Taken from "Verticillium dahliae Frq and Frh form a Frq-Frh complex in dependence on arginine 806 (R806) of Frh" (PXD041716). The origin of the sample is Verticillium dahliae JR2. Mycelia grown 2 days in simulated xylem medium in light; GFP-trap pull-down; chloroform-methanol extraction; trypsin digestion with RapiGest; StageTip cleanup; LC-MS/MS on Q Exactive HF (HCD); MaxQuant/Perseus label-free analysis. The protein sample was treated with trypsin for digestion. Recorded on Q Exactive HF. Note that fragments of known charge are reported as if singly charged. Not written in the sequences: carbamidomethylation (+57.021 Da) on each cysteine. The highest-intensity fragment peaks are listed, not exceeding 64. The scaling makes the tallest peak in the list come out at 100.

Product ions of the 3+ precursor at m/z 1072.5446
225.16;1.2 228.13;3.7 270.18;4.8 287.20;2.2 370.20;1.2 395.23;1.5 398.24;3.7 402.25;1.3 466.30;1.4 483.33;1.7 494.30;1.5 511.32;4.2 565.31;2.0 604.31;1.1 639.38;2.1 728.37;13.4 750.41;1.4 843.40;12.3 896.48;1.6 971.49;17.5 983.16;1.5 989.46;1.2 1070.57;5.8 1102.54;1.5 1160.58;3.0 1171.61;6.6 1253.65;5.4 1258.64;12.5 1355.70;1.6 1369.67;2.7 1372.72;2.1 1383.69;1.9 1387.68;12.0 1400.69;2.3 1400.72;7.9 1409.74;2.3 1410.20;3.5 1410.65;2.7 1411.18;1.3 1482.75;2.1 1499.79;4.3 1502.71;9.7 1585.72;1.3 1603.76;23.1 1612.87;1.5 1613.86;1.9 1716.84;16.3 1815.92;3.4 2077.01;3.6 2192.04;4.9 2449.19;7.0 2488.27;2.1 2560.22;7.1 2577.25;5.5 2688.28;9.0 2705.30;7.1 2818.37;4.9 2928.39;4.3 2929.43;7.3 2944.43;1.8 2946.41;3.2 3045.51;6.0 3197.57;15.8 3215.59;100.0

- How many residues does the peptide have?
  27 residues in total.

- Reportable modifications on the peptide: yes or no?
  Negative.

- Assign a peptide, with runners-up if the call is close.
    GLVQLQQEKDNFVITDESTVKDYYNIR, probability 99%

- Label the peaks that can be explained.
  1603.76 -> y13; 971.49 -> y7; 1716.84 -> y14; 728.37 -> y5; 1258.64 -> y10; 843.40 -> y6; 1387.68 -> y11; 1502.71 -> y12; 2688.28 -> y22-NH3; 1400.72 -> b12; 2929.43 -> y24-NH3; 2705.30 -> y22; 2560.22 -> y21-NH3; 2449.19 -> y20; 1171.61 -> y9; 3045.51 -> y25; 1070.57 -> y8; 2577.25 -> y21; 1253.65 -> b11; 2818.37 -> y23; 2192.04 -> y18; 270.18 -> b3; 1499.79 -> b13; 511.32 -> b5; 398.24 -> b4; 228.13 -> internal-VQ; 2077.01 -> y17; 1815.92 -> y15; 1160.58 -> y19^2; 1369.67 -> y11-H2O; 1400.69 -> y23-H2O^2; 2488.27 -> b22; 639.38 -> b6; 1372.72 -> a12; 1482.75 -> b13-NH3; 565.31 -> y4; 1383.69 -> b12-NH3; 1613.86 -> b14 13C; 483.33 -> a5; 896.48 -> b8; 1612.87 -> b14; 494.30 -> b5-NH3; 402.25 -> y3